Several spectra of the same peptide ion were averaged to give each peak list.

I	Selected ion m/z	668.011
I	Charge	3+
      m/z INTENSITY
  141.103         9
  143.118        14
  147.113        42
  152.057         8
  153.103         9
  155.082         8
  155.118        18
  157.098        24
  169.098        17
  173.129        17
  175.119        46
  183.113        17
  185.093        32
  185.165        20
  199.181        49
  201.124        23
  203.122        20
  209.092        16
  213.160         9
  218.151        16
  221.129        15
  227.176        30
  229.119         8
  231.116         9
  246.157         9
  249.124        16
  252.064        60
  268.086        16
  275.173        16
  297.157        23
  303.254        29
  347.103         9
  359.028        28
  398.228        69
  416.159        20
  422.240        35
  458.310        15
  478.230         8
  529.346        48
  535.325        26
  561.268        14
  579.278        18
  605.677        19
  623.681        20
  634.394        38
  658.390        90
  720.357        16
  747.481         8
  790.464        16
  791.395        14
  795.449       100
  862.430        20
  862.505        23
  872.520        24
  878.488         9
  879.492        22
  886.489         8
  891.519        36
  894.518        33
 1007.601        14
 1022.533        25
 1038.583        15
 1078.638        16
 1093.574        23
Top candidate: MPS[+79.9663]LSKEAALVHEALVAR
Match probability: 55%
Could also be: MPSLS[+79.9663]KEAALVHEALVAR, probability 45%
Positional isomers that this scan does not fully resolve.
Protein match: GTP cyclohydrolase 1 (folE, P0A6T5)
Position in protein: 1-18
Peak assignments, assuming the first:
y7	795.45
y6	658.39
y7^2	398.23
y5	529.35
y1	175.12
y8	894.52
y10	1078.64
y4	458.31
y9	1007.60
y2	246.16

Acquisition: This one is from Escherichia coli. The technique used to fragment the peptides was HCD.